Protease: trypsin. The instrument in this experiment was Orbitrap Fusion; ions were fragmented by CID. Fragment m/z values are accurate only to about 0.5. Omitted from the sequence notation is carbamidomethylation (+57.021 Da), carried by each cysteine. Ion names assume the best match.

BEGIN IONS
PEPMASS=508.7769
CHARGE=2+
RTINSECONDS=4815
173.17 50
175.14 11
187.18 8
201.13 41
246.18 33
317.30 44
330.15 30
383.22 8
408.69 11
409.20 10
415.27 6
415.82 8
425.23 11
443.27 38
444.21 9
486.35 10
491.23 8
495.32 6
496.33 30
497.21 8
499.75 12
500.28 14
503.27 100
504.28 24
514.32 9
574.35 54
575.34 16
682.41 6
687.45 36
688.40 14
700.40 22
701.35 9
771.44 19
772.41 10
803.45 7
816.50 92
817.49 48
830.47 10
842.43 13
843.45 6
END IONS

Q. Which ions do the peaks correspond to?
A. {"175.14": "y1 +R", "246.18": "y2 +A", "317.30": "y3 +A", "503.27": "y4 +W", "574.35": "y5 +A", "687.45": "y6 +L", "816.50": "y7 +E", "408.69": "y7^2", "201.13": "b2 +SI", "330.15": "b3 +E", "443.27": "b4 +L", "514.32": "b5 +A", "700.40": "b6 +W", "771.44": "b7 +A", "842.43": "b8 +A", "425.23": "b4-18", "496.33": "b5-18", "682.41": "b6-18", "173.17": "a2", "415.27": "a4", "486.35": "a5 or y4-17", "499.75": "prec-18^2", "444.21": "b4 iso1", "497.21": "b5-18 iso1", "504.28": "y4 iso1", "575.34": "y5 iso1", "688.40": "y6 iso1", "701.35": "b6 iso1", "772.41": "b7 iso1", "817.49": "y7 iso1", "843.45": "b8 iso1"}

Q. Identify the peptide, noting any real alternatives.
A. SIELAWAAR (confident, 99%)

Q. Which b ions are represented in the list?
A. b2, b3, b4, b5, b6, b7 and b8.

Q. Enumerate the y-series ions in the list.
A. y1, y2, y3, y4, y5, y6 and y7.